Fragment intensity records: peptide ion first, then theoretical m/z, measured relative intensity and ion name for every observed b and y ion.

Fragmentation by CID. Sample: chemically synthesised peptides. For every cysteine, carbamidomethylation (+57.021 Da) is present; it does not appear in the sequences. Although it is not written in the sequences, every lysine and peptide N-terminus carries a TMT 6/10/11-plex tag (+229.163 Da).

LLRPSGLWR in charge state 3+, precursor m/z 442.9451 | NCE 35
- 966.630 <300> b7
- 715.389 <6401> y6
- 618.336 <1600> y5
- 612.439 <200> b3
- 576.858 <9999> b8++
- 531.304 <2600> y4
- 492.791 <1899> y8++
- 483.819 <5497> b7++
- 474.282 <1000> y3
- 456.338 <2800> b2
- 436.248 <200> y7++
- 427.276 <2199> b6++
- 398.766 <600> b5++
- 361.198 <1000> y2
- 358.198 <2900> y6++
- 355.250 <200> b4++
- 343.254 <2900> b1
- 306.723 <8197> b3++
- 237.645 <300> y3++
- 175.119 <1999> y1

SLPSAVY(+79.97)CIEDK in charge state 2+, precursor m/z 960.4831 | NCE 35
- 1603.764 <200> y11
- 1544.691 <1100> b11
- 1490.680 <1600> y10
- 1429.664 <400> b10
- 1393.627 <600> y9
- 1306.595 <400> y8
- 1300.621 <200> b9
- 1235.558 <500> y7
- 1187.537 <200> b8
- 1136.490 <700> y6
- 1027.506 <200> b7
- 893.460 <500> y5
- 802.386 <1100> y11++
- 784.477 <600> b6
- 745.844 <500> y10++
- 733.429 <300> y4
- 685.408 <600> b5
- 620.345 <400> y3
- 618.283 <100> y7++
- 614.371 <600> b4
- 491.303 <500> y2
- 430.286 <1800> b2
- 376.276 <9999> y1
- 317.202 <600> b1

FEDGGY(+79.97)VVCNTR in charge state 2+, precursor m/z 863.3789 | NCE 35
- 1551.639 <300> b11
- 1450.591 <300> b10
- 1349.519 <200> y11
- 1336.548 <300> b9
- 1220.477 <1000> y10
- 1176.518 <1000> b8
- 1105.450 <8700> y9
- 1077.449 <900> b7
- 1048.428 <300> y8
- 991.407 <100> y7
- 978.381 <700> b6
- 748.377 <400> y6
- 735.351 <400> b5
- 678.330 <400> b4
- 649.309 <400> y5
- 621.308 <9999> b3
- 553.228 <200> y9++
- 550.240 <900> y4
- 524.718 <300> y8++
- 506.281 <1300> b2
- 390.210 <300> y3
- 377.239 <700> b1
- 276.167 <100> y2

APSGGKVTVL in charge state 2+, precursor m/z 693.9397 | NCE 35
- 1156.709 <100> b8
- 1086.672 <9999> y9
- 1055.661 <200> b7
- 989.619 <500> y8
- 956.593 <200> b6
- 902.587 <700> y7
- 845.566 <300> y6
- 788.544 <200> y5
- 628.392 <6401> b9++
- 599.335 <100> b5
- 578.858 <5600> b8++
- 543.840 <1500> y9++
- 542.314 <200> b4
- 528.334 <2300> b7++
- 485.292 <300> b3
- 478.800 <1600> b6++
- 301.207 <3501> b1

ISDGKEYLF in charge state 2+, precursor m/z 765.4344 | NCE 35
- 1187.615 <1700> y8
- 1100.583 <600> y7
- 985.556 <8197> y6
- 928.534 <200> y5
- 682.895 <7499> b8++
- 626.353 <2900> b7++
- 602.335 <100> b4
- 545.313 <9999> b3
- 544.821 <1999> b6++
- 480.300 <400> b5++
- 442.234 <500> y3
- 430.286 <700> b2
- 343.254 <1500> b1